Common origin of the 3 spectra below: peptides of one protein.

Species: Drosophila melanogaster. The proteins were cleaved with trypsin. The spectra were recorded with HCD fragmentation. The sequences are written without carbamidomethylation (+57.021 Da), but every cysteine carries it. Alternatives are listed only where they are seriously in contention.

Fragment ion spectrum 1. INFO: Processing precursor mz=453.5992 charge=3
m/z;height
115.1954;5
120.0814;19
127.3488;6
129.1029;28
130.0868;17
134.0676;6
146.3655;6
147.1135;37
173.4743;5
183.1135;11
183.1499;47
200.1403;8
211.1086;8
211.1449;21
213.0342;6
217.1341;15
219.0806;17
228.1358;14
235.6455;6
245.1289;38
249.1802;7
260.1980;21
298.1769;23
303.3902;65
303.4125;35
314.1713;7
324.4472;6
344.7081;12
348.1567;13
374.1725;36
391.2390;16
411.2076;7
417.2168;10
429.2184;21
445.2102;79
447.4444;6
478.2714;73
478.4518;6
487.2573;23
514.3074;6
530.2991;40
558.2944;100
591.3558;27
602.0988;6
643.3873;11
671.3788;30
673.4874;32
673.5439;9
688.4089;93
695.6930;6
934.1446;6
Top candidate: IPFEAIPISMLK
Estimated confidence: 99%
Marked peaks: 120.0814 is imm. F; 129.1029 is y1-H2O; 130.0868 is y1-NH3; 147.1135 is y1; 183.1499 is a2; 211.1449 is b2; 217.1341 is PF-CO internal; 219.0806 is SM internal; 245.1289 is PF internal; 260.1980 is y2; 298.1769 is PIS internal; 314.1713 is EAI internal; 344.7081 is y6++; 348.1567 is FEA internal; 374.1725 is PFE internal; 391.2390 is y3; 429.2184 is PISM internal; 445.2102 is PFEA internal; 478.2714 is y4; 487.2573 is b4; 530.2991 is a5; 558.2944 is b5; 591.3558 is y5; 643.3873 is a6; 671.3788 is b6; 688.4089 is y6

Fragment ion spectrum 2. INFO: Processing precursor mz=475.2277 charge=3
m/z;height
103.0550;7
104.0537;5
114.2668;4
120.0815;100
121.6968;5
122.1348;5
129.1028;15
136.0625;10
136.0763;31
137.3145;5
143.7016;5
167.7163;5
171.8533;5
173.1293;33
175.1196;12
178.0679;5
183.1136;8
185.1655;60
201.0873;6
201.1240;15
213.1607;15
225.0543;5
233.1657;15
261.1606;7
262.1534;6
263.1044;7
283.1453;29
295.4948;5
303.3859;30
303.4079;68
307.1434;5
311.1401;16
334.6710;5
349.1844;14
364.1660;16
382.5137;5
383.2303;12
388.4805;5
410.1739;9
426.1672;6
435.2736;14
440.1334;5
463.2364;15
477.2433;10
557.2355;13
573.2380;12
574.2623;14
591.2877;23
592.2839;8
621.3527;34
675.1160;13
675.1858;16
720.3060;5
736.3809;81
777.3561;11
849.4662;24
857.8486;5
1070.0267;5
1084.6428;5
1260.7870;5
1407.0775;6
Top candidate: FYFDFLNQSSR
Estimated confidence: 99%
Marked peaks: 120.0815 is imm. F; 136.0763 is imm. Y; 175.1196 is y1; 262.1534 is y2; 283.1453 is a2; 311.1401 is b2; 349.1844 is y3; 410.1739 is FDF internal; 426.1672 is YFD internal; 477.2433 is y4; 573.2380 is b4; 574.2623 is y5-NH3; 591.2877 is y5; 720.3060 is b5
Likely interfering peptide: VLDWIFR, charge 2, m/z 474.77; its peaks: 213.1607 is b2; 435.2736 is y3; 621.3527 is y4; 736.3809 is y5; 849.4662 is y6

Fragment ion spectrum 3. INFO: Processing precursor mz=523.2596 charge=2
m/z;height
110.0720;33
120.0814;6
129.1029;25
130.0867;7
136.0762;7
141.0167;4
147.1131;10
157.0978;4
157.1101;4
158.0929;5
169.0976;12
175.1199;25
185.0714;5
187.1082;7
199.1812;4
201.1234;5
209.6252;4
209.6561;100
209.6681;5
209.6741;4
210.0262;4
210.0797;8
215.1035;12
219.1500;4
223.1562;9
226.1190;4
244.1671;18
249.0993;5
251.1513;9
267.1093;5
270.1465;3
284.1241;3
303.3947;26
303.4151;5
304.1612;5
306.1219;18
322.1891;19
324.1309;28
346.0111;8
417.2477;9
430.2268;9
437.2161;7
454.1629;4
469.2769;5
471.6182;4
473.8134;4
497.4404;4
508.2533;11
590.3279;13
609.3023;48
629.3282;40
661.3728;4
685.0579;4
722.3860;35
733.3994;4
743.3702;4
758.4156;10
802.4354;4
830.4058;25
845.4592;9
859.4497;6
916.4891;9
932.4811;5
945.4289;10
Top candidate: GEHLTGEFR
Estimated confidence: 99%
Marked peaks: 110.0720 is imm. H; 120.0814 is imm. F; 157.1101 is y1-H2O; 158.0929 is y1-NH3; 175.1199 is y1; 306.1219 is b3-H2O; 322.1891 is y2; 324.1309 is b3; 430.2268 is y7++; 437.2161 is b4; 508.2533 is y4; 609.3023 is y5; 722.3860 is y6; 859.4497 is y7

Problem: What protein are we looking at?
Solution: GH16740p (GstT4, Q8MRM0).

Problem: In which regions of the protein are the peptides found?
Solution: FYFDFLNQSSR (7-17), IPFEAIPISMLK (28-39), GEHLTGEFR (40-48).

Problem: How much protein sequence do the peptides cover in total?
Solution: Coverage: 32 of 237 residues, 14%.